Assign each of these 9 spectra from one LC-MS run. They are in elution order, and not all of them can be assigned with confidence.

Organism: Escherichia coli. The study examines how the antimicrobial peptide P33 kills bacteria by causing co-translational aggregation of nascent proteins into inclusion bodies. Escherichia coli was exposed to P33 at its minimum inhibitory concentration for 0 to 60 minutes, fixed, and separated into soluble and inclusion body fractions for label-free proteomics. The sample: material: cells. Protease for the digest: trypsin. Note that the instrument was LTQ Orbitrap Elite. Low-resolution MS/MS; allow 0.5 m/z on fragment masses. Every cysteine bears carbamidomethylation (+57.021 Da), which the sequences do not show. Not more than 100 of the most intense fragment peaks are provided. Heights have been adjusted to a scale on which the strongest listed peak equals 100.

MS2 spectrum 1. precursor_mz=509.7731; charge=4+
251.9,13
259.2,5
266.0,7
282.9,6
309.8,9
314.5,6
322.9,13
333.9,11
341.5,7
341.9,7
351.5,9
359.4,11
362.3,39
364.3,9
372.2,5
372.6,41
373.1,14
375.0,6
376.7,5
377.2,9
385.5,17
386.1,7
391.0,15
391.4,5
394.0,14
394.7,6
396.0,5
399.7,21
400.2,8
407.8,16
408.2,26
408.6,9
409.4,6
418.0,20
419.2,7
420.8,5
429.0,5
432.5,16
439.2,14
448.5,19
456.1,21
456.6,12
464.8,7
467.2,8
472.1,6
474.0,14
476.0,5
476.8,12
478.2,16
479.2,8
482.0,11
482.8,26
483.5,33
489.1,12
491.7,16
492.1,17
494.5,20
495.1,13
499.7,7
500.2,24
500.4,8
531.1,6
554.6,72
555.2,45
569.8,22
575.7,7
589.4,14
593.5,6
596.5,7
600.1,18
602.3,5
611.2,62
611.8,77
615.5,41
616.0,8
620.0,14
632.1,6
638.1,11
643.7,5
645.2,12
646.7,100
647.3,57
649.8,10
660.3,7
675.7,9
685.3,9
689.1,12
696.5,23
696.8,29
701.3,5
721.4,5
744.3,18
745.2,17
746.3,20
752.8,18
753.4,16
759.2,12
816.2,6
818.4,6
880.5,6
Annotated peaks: none
Potential peptides: none found

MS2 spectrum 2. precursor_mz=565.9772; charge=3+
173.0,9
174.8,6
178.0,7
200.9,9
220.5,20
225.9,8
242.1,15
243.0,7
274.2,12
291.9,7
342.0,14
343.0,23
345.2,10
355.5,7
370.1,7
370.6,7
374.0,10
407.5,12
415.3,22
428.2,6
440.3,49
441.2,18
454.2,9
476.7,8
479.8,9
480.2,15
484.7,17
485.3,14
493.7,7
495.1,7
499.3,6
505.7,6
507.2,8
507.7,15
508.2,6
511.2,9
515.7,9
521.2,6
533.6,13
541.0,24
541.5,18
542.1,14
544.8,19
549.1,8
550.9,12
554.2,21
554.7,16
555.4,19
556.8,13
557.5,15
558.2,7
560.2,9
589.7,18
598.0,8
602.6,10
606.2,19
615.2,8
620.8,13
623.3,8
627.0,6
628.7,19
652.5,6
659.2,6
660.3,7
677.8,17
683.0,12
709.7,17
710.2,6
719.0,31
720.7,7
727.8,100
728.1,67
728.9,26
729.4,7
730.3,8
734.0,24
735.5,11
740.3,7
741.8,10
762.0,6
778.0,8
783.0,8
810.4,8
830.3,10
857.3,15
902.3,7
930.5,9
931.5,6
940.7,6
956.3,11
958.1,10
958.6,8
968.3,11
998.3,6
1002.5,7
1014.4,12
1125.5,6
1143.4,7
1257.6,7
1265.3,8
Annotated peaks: {"y3 +PAR": 343.0, "y4 +P": 440.3, "y5 +N": 554.2, "y7++ +GQ": 370.1, "y9 +NN(deam)": 968.3, "y9++": 484.7, "y10++ +L": 541.5, "y11++ +L": 598.0, "y13++ +PY": 727.8, "b2 +IK": 242.1, "b5 +PYL": 615.2, "b9": 1014.4, "b9++": 507.7, "b11++ +QN": 628.7, "b12++ +P": 677.8, "y13-H2O++": 719.0, "precursor-H2O+++": 560.2, "y4 iso1": 441.2}
Potential peptides:
1. IKPYLLNN(deam)GQNPPAR (prob. 40%)
2. IKPYLLNNGQN(deam)PPAR (prob. 40%)
3. IKPYLLNNGQ(deam)NPPAR (prob. 15%)
These differ only in where the modification sits.

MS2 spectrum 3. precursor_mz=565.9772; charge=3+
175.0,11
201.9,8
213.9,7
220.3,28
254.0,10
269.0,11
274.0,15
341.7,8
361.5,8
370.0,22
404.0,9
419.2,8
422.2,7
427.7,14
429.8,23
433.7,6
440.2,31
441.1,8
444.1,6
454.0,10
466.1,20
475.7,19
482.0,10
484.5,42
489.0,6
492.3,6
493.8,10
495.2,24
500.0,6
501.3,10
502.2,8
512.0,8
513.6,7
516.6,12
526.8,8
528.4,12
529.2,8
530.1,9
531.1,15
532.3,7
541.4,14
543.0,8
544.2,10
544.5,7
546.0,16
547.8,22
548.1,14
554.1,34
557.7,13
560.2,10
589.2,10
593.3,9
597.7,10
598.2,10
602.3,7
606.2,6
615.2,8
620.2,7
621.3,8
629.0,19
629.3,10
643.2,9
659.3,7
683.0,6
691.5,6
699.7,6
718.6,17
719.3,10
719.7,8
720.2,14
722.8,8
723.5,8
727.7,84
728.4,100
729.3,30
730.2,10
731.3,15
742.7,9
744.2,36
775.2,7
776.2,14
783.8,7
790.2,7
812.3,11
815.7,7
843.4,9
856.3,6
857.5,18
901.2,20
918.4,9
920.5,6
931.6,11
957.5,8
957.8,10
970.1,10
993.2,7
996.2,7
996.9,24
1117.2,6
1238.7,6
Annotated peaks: {"y1 +R": 175.0, "y4 +PPA": 440.2, "y5 +N": 554.1, "y6++ +Q": 341.7, "y7++ +G": 370.0, "y8++ +N(deam)": 427.7, "y9++ +N": 484.5, "y10++ +L": 541.4, "y11++ +L": 597.7, "y13++ +PY": 727.7, "y14+++ +K": 528.4, "b5": 615.2, "b6 +L": 728.4, "b8 +NN(deam)": 957.5, "b11++ +GQN": 629.0, "b11-H2O": 1238.7, "precursor-H2O+++": 560.2, "y4 iso1": 441.1, "b6 iso1": 729.3}
Potential peptides:
1. IKPYLLNN(deam)GQNPPAR (prob. 65%)
2. IKPYLLN(deam)NGQNPPAR (prob. 30%)
These differ only in where the modification sits.

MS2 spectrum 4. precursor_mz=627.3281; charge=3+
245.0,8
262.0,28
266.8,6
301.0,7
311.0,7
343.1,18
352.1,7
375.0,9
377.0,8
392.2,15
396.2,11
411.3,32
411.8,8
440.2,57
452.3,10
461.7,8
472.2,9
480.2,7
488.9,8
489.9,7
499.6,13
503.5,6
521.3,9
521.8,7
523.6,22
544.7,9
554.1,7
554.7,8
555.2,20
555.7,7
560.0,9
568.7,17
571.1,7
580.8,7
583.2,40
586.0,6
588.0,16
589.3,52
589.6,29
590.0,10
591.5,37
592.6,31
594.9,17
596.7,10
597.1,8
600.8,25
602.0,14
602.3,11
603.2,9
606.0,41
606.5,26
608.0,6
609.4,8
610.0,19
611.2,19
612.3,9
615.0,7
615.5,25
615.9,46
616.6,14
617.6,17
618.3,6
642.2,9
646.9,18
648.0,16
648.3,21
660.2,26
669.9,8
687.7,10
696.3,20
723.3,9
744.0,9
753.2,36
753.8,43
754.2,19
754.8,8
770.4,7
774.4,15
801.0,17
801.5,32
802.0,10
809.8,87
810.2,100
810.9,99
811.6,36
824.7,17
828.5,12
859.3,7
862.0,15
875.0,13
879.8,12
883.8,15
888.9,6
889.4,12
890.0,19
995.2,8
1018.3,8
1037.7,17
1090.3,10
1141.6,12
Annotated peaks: {"y3 +PVK": 343.1, "y4 +H": 480.2, "y7++ +TLQ": 411.8, "y8++ +G": 440.2, "y10++ +NN(deam)": 555.2, "y12++ +AL": 646.9, "y13++ +V": 696.3, "y14++ +N": 753.8, "y15++ +I": 810.2, "y16++ +M(ox)": 883.8, "b2 +NM(ox)": 262.0, "b3 +I": 375.0, "b4-NH3": 472.2}
Potential peptides:
1. NM(ox)INVALNN(deam)GTLQHPVK (prob. 90%)
2. NM(ox)INVALN(deam)NGTLQHPVK (prob. 5%)
These differ only in where the modification sits.

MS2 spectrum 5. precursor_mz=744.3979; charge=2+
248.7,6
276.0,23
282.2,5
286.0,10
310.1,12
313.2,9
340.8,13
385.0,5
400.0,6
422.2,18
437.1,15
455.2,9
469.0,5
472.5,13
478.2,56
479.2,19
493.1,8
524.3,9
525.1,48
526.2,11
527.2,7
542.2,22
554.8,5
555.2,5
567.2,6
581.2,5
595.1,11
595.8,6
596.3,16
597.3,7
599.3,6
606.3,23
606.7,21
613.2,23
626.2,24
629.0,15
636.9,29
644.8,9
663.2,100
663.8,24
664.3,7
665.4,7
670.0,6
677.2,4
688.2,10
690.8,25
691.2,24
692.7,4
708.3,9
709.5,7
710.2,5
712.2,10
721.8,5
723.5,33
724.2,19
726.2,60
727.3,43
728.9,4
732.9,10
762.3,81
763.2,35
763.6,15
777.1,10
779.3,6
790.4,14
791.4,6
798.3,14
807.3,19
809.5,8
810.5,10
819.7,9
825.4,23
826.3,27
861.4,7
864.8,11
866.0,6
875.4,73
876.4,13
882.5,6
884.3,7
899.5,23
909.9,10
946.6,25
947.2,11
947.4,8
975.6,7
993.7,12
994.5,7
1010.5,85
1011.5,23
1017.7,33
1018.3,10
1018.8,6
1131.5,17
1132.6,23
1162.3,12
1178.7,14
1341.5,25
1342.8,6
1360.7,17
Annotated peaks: {"y2 +YK": 310.1, "y4 +PA": 478.2, "y5 +Q": 606.3, "y6 +G": 663.2, "y7 +V": 762.3, "y8 +I": 875.4, "y9 +A": 946.6, "y10 +A": 1017.7, "y11 +N": 1131.5, "b6": 542.2, "b7 +A": 613.2, "b8 +I": 726.2, "b9 +V": 825.4, "b10 +G": 882.5, "b11 +Q": 1010.5, "b13 +PA": 1178.7, "b14 +Y": 1341.5, "b6-H2O": 524.3, "b6-NH3": 525.1, "b7-H2O": 595.1, "b7-NH3": 596.3, "b8-H2O": 708.3, "b9-H2O": 807.3, "y4 iso1": 479.2, "b6-NH3 iso1": 526.2, "b7-NH3 iso1": 597.3, "y7 iso1": 763.2, "y8 iso1": 876.4, "b11 iso1": 1011.5}
Potential peptides:
1. N(deam)GALNAAIVGQPAYK (prob. 95%)

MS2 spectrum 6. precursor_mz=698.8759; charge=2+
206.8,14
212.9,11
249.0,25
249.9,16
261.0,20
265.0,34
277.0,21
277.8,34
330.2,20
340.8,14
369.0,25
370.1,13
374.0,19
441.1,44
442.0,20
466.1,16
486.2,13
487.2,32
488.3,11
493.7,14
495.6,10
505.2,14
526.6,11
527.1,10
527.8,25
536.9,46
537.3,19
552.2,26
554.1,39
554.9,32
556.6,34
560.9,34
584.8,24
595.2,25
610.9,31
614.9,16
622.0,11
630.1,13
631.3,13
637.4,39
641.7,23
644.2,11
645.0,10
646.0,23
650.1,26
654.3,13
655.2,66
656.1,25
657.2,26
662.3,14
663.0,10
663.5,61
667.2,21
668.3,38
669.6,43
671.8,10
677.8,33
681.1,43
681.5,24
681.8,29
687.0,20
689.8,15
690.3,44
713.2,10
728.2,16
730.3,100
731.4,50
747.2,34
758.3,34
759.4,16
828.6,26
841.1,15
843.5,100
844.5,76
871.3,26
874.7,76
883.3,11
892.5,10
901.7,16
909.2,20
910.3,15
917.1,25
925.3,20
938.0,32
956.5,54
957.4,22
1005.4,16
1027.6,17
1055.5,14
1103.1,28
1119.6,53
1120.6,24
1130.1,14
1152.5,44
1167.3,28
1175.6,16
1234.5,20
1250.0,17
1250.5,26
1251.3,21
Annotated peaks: {"y4": 487.2, "y6 +N(deam)Q": 730.3, "y7 +I": 843.5, "y8 +L": 956.5, "y9 +Y": 1119.6, "b3 +YNY": 441.1, "b4 +L": 554.1, "b5 +I": 667.2, "b10": 1250.5, "b2-NH3": 261.0, "b8-H2O": 1005.4, "precursor-H2O++": 689.8, "y4 iso1": 488.3, "y6 iso1": 731.4, "y8 iso1": 957.4, "y9 iso1": 1120.6, "b10 iso1": 1251.3}
Potential peptides:
1. YNYLIN(deam)QLNIK (prob. 40%)
2. YNYLINQ(deam)LNIK (prob. 40%)
3. YNYLINQLN(deam)IK (prob. 15%)
These differ only in where the modification sits.

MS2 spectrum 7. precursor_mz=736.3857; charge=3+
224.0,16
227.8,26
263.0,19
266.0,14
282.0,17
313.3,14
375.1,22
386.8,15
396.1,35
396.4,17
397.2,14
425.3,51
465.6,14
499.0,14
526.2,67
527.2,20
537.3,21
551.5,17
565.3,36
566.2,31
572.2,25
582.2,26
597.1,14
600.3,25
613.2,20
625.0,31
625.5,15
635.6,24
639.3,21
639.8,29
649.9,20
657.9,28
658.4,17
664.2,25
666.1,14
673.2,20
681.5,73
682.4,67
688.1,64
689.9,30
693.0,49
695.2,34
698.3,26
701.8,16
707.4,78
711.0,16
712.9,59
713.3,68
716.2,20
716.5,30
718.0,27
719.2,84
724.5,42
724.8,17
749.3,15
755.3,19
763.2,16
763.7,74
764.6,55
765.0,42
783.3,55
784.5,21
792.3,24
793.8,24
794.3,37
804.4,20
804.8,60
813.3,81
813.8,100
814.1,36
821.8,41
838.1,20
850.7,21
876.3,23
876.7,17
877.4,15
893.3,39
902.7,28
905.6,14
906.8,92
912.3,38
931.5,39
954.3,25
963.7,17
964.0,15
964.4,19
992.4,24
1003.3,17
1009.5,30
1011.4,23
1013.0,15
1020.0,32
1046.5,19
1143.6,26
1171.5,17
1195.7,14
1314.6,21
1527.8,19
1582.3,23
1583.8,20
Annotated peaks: {"y3 +LHR": 425.3, "y4 +T": 526.2, "y5 +V": 625.0, "y5++": 313.3, "y7 +TG": 783.3, "y8 +E": 912.3, "y10++ +ET": 572.2, "y11++ +G": 600.3, "y12 +N(deam)": 1314.6, "y12++": 657.9, "y13++ +V": 707.4, "y15++ +VL": 813.8, "y16++ +W": 906.8, "y17++ +N": 963.7, "y18++ +L": 1020.0, "b3 +APL": 282.0, "b4 +N": 396.1, "b5 +W": 582.2, "b7 +VL": 794.3, "b8 +V": 893.3, "b13++": 713.3, "b8-NH3": 876.3, "b12-H2O++": 639.3, "b6-NH3 or y6-H2O": 664.2, "y14++ or b14++": 763.7, "y4 iso1": 527.2}
Potential peptides:
1. APLNWVLVN(deam)GETETGVTLHR (prob. 90%)

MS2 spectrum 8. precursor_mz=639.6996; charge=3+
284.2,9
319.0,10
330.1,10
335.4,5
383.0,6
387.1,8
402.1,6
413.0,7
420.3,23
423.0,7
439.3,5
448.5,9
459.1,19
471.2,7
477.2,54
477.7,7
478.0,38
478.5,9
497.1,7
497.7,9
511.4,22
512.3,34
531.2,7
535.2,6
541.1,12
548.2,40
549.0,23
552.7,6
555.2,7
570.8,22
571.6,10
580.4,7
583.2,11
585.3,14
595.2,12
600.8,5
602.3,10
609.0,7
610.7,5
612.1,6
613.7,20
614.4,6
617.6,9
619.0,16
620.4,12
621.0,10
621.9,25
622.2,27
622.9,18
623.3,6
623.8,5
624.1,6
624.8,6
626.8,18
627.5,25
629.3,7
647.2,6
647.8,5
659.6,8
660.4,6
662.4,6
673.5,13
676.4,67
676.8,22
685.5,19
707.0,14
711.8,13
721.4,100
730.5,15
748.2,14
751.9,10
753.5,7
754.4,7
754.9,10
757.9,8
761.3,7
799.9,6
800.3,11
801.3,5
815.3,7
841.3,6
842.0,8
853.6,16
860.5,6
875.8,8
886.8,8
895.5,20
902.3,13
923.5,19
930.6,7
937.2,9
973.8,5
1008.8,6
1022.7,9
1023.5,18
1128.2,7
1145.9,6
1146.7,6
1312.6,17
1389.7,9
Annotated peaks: {"y4": 420.3, "y5 +G": 477.2, "y6 +A": 548.2, "y7 +V": 647.2, "y8 +T": 748.2, "y9 +F": 895.5, "y9++": 448.5, "y10++ +V": 497.7, "y17+++": 583.2, "y18+++ +G": 602.3, "b5": 511.4, "b9": 923.5, "b10 +V": 1022.7, "b11++ +F": 585.3, "b13++ +TV": 685.5, "b14++ +A": 721.4, "b16++ +GT": 799.9, "y4-H2O": 402.1, "y6-NH3": 531.2, "y7-H2O": 629.3, "y8-H2O": 730.5, "y14-NH3": 1389.7, "b7-NH3": 662.4, "b12-H2O++": 626.8, "b13-H2O++": 676.4, "a6": 580.4, "b10++ or y15+++": 512.3}
Potential peptides:
1. LGVLKPAPFVFTVAGTN(deam)GK (prob. 90%)

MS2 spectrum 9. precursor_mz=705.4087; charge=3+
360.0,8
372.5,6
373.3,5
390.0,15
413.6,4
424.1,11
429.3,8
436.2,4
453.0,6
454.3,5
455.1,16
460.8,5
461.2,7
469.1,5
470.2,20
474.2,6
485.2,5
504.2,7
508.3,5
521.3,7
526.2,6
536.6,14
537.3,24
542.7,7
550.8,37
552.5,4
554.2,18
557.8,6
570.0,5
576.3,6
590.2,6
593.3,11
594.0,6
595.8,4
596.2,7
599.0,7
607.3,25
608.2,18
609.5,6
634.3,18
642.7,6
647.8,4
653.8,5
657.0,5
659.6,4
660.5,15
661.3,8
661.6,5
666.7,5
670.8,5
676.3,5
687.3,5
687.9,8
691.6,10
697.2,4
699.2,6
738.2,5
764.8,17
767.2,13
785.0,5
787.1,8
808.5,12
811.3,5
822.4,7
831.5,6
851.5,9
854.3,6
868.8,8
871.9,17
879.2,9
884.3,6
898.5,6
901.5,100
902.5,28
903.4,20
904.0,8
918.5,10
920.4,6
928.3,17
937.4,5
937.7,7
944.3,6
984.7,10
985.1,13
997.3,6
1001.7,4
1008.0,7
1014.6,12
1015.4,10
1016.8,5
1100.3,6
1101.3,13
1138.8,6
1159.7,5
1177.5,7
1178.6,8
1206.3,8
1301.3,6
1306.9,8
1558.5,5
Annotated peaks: {"y8": 901.5, "y9 +L": 1014.6, "y11 +EY": 1306.9, "y13++ +II": 767.2, "y16++ +KEP": 944.3, "b4": 485.2, "b7 +PII": 808.5, "b8 +E": 937.7, "b9++ +Y": 550.8, "b10++ +L": 607.3, "b16++": 928.3, "b17++ +L": 984.7, "y4-H2O": 454.3, "y8 iso1": 902.5}
Potential peptides:
1. LNKEPIIEYLNSN(deam)IVLLK (prob. 55%)
2. LNKEPIIEYLN(deam)SNIVLLK (prob. 35%)
These differ only in where the modification sits.